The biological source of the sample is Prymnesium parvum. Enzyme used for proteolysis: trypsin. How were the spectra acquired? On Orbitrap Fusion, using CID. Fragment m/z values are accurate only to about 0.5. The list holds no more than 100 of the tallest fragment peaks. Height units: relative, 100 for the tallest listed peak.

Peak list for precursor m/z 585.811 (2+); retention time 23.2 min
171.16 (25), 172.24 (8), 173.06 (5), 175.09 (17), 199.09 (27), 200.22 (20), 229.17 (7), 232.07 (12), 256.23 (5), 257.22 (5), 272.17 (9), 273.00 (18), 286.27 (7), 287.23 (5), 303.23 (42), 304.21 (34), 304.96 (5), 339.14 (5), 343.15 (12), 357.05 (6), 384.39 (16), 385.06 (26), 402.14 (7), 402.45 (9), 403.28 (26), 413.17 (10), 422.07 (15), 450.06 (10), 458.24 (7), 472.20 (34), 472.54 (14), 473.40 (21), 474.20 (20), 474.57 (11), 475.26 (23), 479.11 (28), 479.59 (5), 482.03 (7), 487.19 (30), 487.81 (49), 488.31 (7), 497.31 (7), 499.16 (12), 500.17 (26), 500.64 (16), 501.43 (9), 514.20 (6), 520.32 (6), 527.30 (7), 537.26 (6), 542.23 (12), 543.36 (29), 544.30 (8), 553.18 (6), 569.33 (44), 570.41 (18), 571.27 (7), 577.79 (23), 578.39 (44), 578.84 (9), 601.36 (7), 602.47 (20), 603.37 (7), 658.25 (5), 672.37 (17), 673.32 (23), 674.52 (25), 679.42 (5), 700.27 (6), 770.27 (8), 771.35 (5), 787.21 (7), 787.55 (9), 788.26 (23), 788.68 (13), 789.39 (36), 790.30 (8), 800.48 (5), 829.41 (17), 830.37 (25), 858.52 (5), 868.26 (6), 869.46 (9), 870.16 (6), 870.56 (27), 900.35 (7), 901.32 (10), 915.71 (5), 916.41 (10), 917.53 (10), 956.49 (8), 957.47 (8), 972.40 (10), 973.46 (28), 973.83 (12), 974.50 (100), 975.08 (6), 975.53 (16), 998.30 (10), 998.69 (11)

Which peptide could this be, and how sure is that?
1. VVGQDAQAVQR, probability 99%

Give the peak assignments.
171.16 (a2) | 175.09 (y1) | 199.09 (b2) | 256.23 (b3) | 286.27 (y2-NH3) | 303.23 (y2) | 384.39 (b4) | 402.45 (y3) | 458.24 (y8++) | 487.19 (y9++) | 499.16 (b5) | 601.36 (y5) | 672.37 (y6) | 787.55 (y7) | 972.40 (y9)

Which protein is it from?
AP-1 complex subunit gamma (AB1Y20_000295, A0AB34K4Y2), residues 333 to 343.